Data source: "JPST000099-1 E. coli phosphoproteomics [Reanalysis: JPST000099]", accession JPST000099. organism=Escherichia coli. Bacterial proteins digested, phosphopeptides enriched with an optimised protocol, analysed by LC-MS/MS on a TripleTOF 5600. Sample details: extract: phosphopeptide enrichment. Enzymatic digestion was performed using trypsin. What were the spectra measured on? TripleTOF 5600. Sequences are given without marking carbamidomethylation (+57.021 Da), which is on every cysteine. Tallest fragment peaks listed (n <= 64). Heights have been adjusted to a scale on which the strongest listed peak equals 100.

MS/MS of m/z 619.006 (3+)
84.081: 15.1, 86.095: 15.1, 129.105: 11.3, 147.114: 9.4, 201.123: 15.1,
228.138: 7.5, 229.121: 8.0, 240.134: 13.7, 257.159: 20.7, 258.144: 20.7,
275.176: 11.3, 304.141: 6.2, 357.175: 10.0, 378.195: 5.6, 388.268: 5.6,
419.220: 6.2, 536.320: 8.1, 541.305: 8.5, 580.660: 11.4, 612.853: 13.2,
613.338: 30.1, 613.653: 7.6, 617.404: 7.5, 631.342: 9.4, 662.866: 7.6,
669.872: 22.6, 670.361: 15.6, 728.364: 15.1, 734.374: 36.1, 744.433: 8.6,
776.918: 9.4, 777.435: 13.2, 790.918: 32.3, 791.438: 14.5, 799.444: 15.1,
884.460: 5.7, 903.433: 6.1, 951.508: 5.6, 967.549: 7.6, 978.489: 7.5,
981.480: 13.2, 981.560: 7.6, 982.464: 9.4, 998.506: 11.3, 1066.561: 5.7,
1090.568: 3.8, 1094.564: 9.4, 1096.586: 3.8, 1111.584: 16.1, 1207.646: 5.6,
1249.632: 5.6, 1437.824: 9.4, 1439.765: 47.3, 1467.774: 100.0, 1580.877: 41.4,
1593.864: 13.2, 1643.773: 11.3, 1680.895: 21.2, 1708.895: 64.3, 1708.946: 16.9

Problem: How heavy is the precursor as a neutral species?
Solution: 1853.996 Da, the result of (m/z minus 1.00728) times 3.

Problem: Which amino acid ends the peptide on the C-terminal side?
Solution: K, that is, lysine.

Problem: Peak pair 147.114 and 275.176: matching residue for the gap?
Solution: The peaks are 128.062 apart, matching glutamine (Q) with residue mass 128.059.

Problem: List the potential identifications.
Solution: DLDRIDRNILNELQK
How sure: 0.99

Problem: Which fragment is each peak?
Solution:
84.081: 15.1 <imm(K-NH3)>, 86.095: 15.1 <imm(L/I)>, 129.105: 11.3 <y1-H2O+>, 147.114: 9.4 <y1+>, 201.123: 15.1 <a2+>,
228.138: 7.5 <int(NI)>, 229.121: 8.0 <b2+>, 240.134: 13.7 <?>, 257.159: 20.7 <?>, 258.144: 20.7 <y2-NH3+>,
275.176: 11.3 <y2+>, 304.141: 6.2 <?>, 357.175: 10.0 <?>, 378.195: 5.6 <?>, 388.268: 5.6 <?>,
419.220: 6.2 <?>, 536.320: 8.1 <?>, 541.305: 8.5 <?>, 580.660: 11.4 <?>, 612.853: 13.2 <b10++>,
613.338: 30.1 <b5+>, 613.653: 7.6 <?>, 617.404: 7.5 <?>, 631.342: 9.4 <y5+>, 662.866: 7.6 <?>,
669.872: 22.6 <b11++>, 670.361: 15.6 <?>, 728.364: 15.1 <b6+>, 734.374: 36.1 <b12++>, 744.433: 8.6 <y6+>,
776.918: 9.4 <?>, 777.435: 13.2 <?>, 790.918: 32.3 <b13++>, 791.438: 14.5 <?>, 799.444: 15.1 <?>,
884.460: 5.7 <b7+>, 903.433: 6.1 <?>, 951.508: 5.6 <?>, 967.549: 7.6 <?>, 978.489: 7.5 <?>,
981.480: 13.2 <b8-NH3+>, 981.560: 7.6 <?>, 982.464: 9.4 <?>, 998.506: 11.3 <b8+>, 1066.561: 5.7 <?>,
1090.568: 3.8 <?>, 1094.564: 9.4 <b9-NH3+>, 1096.586: 3.8 <?>, 1111.584: 16.1 <b9+>, 1207.646: 5.6 <b10-NH3+>,
1249.632: 5.6 <?>, 1437.824: 9.4 <?>, 1439.765: 47.3 <a12+>, 1467.774: 100.0 <b12+>, 1580.877: 41.4 <b13+>,
1593.864: 13.2 <?>, 1643.773: 11.3 <?>, 1680.895: 21.2 <?>, 1708.895: 64.3 <b14+>, 1708.946: 16.9 <?>

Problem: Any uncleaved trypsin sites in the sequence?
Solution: 2 found, after R4 and R7.

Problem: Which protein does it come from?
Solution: Leucine-responsive regulatory protein (lrp, P0ACJ2), residues 11 to 25.

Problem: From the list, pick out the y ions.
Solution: y1, y2, y5 and y6.

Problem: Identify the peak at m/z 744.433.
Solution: The peak at m/z 744.433 comes from y6+, that is, the last 6 residues (LNELQK), charge 1+.